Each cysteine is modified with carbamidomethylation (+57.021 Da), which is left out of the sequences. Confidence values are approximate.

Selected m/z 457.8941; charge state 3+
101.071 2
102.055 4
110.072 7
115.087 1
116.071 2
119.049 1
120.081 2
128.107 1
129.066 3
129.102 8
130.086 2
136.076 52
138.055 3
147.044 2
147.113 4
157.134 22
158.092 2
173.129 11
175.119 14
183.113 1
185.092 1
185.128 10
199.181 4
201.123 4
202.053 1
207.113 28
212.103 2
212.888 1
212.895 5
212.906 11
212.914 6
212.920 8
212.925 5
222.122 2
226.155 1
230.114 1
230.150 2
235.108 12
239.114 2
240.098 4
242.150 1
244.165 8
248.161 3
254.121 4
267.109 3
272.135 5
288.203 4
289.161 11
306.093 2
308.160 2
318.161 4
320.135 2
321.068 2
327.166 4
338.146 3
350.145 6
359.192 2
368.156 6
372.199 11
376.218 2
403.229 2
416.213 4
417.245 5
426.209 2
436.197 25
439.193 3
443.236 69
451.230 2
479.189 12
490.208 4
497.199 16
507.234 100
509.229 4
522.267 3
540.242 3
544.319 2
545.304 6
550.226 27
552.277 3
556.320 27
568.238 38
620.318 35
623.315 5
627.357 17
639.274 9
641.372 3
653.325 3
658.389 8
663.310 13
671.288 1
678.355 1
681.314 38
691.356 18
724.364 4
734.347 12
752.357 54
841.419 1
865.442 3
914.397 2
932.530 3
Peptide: ETHEAIAIAM(ox)NR
Posterior probability: 99%
Calculated monoisotopic mass: 1370.6612 Da
Measured neutral mass: 1370.660 Da
Peak annotations: 175.119 [y1+] | 289.161 [y2+] | 436.197 [y3+] | 507.234 [y4+] | 254.121 [y4++] | 620.318 [y5+] | 691.356 [y6+] | 368.156 [b3+] | 497.199 [b4+] | 568.238 [b5+] | 681.314 [b6+] | 752.357 [b7+] | 865.442 [b8+] | 158.092 [y1-NH3+] | 272.135 [y2-NH3+] | 372.199 [y3-CH4SO+] | 443.236 [y4-CH4SO+] | 490.208 [y4-NH3+] | 222.122 [y4-CH4SO++] | 556.320 [y5-CH4SO+] | 627.357 [y6-CH4SO+] | 350.145 [b3-H2O+] | 479.189 [b4-H2O+] | 240.098 [b4-H2O++] | 550.226 [b5-H2O+] | 663.310 [b6-H2O+] | 734.347 [b7-H2O+] | 102.055 [a1+] | 540.242 [a5+] | 653.325 [a6+] | 724.364 [a7+] | 157.134 [internal-AI-CO] | 185.128 [internal-AI] | 239.114 [internal-TH] | 267.109 [internal-HE] | 320.135 [internal-HEA-H2O] | 338.146 [internal-HEA] | 439.193 [internal-THEA] | 451.230 [internal-HEAI] | 110.072 [Imm-H]

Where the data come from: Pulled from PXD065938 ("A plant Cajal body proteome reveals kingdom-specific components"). organism=Nicotiana benthamiana. Sample details: material: leaf; extract: streptavidin-enriched biotinylated proteins; treatment: biotin labelling; method: Q Exactive HF, top7; pooled peak list. The proteins had been digested by trypsin. Fragment peaks have been charge-reduced to 1+ wherever their charge could be determined.